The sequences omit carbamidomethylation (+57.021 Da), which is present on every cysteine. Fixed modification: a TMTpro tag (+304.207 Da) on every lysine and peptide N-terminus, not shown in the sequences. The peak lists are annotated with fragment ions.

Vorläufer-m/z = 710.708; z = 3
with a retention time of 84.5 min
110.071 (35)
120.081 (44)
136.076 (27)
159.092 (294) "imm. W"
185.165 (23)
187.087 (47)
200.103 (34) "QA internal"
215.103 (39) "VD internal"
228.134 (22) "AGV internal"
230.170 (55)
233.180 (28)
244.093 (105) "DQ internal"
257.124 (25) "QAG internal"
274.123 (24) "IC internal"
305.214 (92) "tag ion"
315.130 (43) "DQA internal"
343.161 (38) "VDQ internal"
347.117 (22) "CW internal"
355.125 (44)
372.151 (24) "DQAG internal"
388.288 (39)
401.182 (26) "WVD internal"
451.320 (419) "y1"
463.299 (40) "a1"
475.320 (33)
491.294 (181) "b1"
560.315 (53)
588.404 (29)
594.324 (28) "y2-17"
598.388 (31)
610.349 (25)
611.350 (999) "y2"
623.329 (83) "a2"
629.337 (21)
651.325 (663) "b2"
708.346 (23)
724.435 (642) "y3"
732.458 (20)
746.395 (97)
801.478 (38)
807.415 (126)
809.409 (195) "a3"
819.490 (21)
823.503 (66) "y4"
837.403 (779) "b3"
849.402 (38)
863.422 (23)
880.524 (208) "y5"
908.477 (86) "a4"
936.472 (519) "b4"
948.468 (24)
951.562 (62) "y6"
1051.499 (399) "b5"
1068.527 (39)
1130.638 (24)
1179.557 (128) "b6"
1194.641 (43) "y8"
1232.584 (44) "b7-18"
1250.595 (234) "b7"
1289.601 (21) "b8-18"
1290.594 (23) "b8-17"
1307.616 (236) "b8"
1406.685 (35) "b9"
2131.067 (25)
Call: WCWVDQAGVICK - high, 99%
Explained intensity: 87% | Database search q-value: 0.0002 | Protein: Inositol polyphosphate-5-phosphatase F (Inpp5f, A0A8I5ZLP4) | Organism: Rattus norvegicus | Precursor neutral mass: 2129.102 Da

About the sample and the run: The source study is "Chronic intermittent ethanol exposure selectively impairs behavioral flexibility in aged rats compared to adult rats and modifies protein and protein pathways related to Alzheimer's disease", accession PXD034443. Sample: Rattus norvegicus. Recorded for this sample: material: hippocampus; time: young adult (8 weeks old at start); tmt mix: ethanol gavage and water gavage rats; fraction: 14. Digestion protease: trypsin. Spectra from Q Exactive HF.